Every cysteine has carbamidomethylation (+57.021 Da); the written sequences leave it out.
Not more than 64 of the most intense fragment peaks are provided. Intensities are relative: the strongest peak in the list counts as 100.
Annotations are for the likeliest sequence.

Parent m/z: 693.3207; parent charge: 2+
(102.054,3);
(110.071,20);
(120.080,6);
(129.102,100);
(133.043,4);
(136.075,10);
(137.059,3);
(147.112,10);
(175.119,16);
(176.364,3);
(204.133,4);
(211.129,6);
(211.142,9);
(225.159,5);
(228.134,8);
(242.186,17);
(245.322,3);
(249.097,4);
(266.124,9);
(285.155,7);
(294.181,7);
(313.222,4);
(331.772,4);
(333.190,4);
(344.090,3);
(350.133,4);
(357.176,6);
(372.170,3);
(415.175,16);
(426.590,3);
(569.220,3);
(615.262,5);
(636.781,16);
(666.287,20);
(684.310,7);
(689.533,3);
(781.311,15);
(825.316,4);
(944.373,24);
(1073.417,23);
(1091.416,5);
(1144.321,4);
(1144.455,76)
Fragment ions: {"y1 +R": 175.119, "y5": 666.287, "y6 +D": 781.311, "y7 +Y": 944.373, "y8 +E": 1073.417, "y9 +A": 1144.455, "y10^2+ +K": 636.781, "b2 +LK": 242.186, "b3 +A": 313.222, "b2-NH3": 225.159, "precursor-H2O^2+": 684.310, "imm. E": 102.054, "imm. C(cam)": 133.043, "imm. Y": 136.075}
Proposed peptides:
1) LKAEYDTCTER (99%)
Chemical formula: C57H92N16O22S | Bonds covered: 7 of 10 | Source protein: Cytochrome b-c1 complex subunit 6, mitochondrial-like (LOC116295505, A0A6P8HS37) | Location: 66-76 | Neutral mass: 1384.627 Da | Residues the ladder does not order: T7-E10

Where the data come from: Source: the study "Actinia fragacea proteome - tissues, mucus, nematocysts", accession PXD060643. Sample source (organism): Actinia fragacea. Recorded for this sample: material: nematocysts; extract: SDT buffer protein extract, trypsin digest. The proteins underwent trypsin digestion. MS instrument: Q Exactive HF.